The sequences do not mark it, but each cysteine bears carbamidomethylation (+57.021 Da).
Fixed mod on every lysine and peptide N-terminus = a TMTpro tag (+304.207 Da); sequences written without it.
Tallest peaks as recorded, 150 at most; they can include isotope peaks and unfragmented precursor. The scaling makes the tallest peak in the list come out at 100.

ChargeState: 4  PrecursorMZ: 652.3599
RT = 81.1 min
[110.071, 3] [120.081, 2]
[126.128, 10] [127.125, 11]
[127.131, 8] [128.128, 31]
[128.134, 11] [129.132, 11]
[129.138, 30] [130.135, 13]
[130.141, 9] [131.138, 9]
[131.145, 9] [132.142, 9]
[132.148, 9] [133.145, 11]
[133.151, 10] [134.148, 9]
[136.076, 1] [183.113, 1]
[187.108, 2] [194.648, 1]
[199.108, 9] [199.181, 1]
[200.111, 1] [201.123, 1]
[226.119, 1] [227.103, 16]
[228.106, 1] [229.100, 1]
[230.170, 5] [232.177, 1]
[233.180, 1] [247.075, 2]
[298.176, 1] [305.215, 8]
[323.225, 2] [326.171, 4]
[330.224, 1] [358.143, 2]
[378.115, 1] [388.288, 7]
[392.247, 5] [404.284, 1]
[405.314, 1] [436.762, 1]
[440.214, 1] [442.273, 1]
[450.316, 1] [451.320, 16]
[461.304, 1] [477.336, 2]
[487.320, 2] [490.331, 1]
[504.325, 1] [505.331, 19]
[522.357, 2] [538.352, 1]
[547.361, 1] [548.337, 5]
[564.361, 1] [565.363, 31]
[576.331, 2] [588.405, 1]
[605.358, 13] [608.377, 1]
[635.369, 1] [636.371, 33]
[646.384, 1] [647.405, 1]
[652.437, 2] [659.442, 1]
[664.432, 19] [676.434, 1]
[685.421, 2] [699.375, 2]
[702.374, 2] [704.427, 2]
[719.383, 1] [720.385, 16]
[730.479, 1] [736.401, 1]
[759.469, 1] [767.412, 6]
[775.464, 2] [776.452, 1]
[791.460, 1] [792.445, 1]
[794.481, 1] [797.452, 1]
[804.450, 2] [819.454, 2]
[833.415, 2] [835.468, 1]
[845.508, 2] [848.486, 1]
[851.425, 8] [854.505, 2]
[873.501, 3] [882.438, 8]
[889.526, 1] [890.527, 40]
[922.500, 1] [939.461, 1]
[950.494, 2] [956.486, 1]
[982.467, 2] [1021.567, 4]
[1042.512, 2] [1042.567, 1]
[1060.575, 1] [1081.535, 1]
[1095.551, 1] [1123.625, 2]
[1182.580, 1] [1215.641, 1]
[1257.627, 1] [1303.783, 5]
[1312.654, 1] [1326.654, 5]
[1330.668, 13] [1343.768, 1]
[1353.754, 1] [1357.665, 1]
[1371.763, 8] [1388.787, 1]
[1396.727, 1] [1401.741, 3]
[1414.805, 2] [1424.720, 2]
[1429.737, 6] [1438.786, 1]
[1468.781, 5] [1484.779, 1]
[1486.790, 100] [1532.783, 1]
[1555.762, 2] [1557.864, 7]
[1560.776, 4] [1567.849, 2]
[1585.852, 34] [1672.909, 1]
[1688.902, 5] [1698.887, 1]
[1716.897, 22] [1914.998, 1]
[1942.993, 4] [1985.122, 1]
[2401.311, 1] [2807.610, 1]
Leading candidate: SIMMDGKDVMPEVNK (prob. 99%)
PTMs: only the fixed ones
Chemical formula: C94[13C]21H195N21[15N]6O33S3
Monoisotopic mass: 2605.4099 Da
Precursor mass error: +0.2 ppm
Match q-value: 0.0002
Protein match: Glucose-6-phosphate isomerase (Gpi, Q6P6V0)
Location: 110-124
Taxon: Rattus norvegicus
Stretches of unproven order: P11-E12
Matched peaks:
mz,ion
1486.79,b8
890.53,y5
1585.85,b9
636.37,b3
565.36,y2
128.13,tag reporter
129.14,tag reporter
1716.90,b10
505.33,b2
664.43,y3
227.10,PE internal
720.39,DGKD internal
451.32,y1
130.14,tag reporter
605.36,DGK internal
133.15,tag reporter
128.13,tag reporter
129.13,tag reporter
127.13,tag reporter
133.15,tag reporter
126.13,tag reporter
132.15,tag reporter
130.14,tag reporter
131.15,tag reporter
131.14,tag reporter
199.11,PE-CO internal
134.15,tag reporter
132.14,tag reporter
127.13,tag reporter
1371.76,b7
305.22,intact tag
882.44,b5
1557.86,a9
767.41,b4
392.25,b1
1688.90,a10
548.34,y2-NH3
1468.78,b8-H2O
326.17,PEV internal
1021.57,y6
1942.99,b12
873.50,y5-NH3
358.14,MPE internal
704.43,GKDV internal
247.08,MD internal
477.34,a2
775.46,y4-H2O
1567.85,b9-H2O
487.32,b2-H2O
1915.00,a12
608.38,a3
1343.77,a7
736.40,MDGK internal
228.11,PE internal isotope
436.76,y5-H2O++
647.41,y3-NH3
490.33,GK internal
440.21,PEVN internal
776.45,y4-NH3
378.12,MMD internal
1353.75,b7-H2O
939.46,b6
1698.89,b10-H2O
200.11,PE-CO internal isotope
229.10,MP internal

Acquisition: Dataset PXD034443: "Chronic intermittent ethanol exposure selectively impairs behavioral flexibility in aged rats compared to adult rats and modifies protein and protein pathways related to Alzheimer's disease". The sample analysed here came from Rattus norvegicus. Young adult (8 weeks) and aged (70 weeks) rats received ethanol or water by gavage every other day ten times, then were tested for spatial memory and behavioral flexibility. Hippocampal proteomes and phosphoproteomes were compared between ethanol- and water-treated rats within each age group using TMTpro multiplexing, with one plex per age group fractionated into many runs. Experimental condition: material: hippocampus; time: young adult (8 weeks old at start); tmt mix: ethanol gavage and water gavage rats; fraction: 7. Enzyme used for proteolysis: trypsin. Note that the instrument was Q Exactive HF.